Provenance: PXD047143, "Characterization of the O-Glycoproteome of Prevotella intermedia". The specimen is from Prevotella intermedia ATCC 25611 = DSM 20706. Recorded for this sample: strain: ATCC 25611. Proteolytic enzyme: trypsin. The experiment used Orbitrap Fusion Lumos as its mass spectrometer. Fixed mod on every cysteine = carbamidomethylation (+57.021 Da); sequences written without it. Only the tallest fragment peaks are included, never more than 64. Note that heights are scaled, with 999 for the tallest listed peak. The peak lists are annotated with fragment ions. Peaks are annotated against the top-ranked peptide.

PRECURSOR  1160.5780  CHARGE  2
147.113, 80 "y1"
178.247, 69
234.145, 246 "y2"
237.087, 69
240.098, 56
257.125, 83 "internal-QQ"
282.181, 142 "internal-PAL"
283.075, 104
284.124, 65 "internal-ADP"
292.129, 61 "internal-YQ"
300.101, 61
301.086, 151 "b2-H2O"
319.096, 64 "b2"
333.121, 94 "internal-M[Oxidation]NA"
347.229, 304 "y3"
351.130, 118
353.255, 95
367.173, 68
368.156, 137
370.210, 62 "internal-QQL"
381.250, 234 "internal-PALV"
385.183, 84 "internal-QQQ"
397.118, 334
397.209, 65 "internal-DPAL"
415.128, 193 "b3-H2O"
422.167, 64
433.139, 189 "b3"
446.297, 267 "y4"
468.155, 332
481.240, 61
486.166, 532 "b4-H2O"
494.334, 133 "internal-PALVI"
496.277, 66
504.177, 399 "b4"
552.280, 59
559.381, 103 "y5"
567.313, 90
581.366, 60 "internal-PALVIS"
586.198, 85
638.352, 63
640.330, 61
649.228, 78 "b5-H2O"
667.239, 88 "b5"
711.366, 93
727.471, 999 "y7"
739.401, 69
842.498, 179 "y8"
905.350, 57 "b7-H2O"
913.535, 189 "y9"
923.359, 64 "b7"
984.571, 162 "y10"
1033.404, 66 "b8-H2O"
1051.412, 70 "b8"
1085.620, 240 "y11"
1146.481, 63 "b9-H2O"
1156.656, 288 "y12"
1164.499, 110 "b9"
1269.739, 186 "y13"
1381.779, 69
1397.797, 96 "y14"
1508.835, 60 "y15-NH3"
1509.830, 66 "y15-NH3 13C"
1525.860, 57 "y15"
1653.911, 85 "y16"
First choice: [Acetyl]-EM[Oxidation]NAYQQQLATAADPALVISK, probability 80%
Precursor neutral mass: 2319.141 Da